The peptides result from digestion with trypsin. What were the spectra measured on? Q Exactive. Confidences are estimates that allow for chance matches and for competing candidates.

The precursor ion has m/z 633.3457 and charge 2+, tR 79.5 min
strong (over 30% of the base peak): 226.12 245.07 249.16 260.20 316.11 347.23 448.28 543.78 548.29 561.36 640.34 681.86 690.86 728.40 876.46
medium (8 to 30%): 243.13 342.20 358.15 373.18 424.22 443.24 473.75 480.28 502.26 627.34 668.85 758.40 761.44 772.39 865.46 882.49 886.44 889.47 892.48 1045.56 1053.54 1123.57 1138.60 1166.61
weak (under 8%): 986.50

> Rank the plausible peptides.
VLTSHTFYGLK
How sure: confident, 99%

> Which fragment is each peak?
mz,ion
260.20,y(2)
480.28,y(4)
627.34,y(5)
728.40,y(6)
865.46,y(7)
1053.54,y(9)
424.22,y(7)-18(2+)

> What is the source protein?
Insulin-like growth factor-binding protein complex acid labile subunit (LOC106607361, A0A1S3S5X3), residues 442 to 452 (not unique: other genes encoding it, 1).

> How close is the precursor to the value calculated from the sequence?
Expected m/z 633.3481; deviation -3.7 ppm.

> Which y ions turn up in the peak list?
y2, y4, y5, y6, y7 and y9.